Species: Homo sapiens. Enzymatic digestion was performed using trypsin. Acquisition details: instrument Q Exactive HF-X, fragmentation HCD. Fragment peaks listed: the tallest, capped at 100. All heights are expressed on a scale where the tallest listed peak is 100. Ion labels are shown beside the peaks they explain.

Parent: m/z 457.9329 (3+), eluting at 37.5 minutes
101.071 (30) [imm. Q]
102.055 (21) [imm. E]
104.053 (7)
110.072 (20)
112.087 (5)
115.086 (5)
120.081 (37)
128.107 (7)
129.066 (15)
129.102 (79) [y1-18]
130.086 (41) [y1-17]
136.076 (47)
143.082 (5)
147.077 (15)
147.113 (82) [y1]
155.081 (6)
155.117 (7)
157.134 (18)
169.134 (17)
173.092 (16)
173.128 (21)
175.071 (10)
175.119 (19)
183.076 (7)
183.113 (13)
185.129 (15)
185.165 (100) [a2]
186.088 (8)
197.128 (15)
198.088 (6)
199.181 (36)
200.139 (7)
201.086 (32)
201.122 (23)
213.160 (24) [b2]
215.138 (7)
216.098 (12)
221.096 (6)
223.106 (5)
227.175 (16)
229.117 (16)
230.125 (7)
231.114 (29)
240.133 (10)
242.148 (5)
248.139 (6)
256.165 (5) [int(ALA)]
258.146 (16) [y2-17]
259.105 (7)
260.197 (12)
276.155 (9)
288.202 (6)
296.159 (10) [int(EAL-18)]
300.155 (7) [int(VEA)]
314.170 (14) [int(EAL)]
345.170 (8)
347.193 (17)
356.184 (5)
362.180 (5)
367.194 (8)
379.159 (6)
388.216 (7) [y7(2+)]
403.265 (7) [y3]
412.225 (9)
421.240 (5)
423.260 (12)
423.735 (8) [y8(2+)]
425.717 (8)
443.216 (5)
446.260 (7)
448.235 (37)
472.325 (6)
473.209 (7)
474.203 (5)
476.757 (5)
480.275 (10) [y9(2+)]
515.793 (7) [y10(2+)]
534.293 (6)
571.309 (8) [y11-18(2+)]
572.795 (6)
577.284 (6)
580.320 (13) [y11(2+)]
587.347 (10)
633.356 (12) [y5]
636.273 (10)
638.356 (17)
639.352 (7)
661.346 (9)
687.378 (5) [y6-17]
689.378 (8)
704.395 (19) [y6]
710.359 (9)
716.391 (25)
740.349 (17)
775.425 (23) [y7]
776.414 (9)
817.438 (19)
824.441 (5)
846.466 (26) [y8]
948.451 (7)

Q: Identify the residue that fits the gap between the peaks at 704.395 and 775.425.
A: Spacing 71.030 -> alanine (A), residue mass 71.037.

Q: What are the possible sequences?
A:
1) LVEALAAATEKQK [secure, 99%]
Another precursor seems to contribute: KAHLMEIQVNGGTVAEK, 4+, precursor 457.00. Ions: 200.139 b2 | 276.155 y2 | 347.193 y3 | 446.260 y4 | 661.346 y7 | 710.359 b6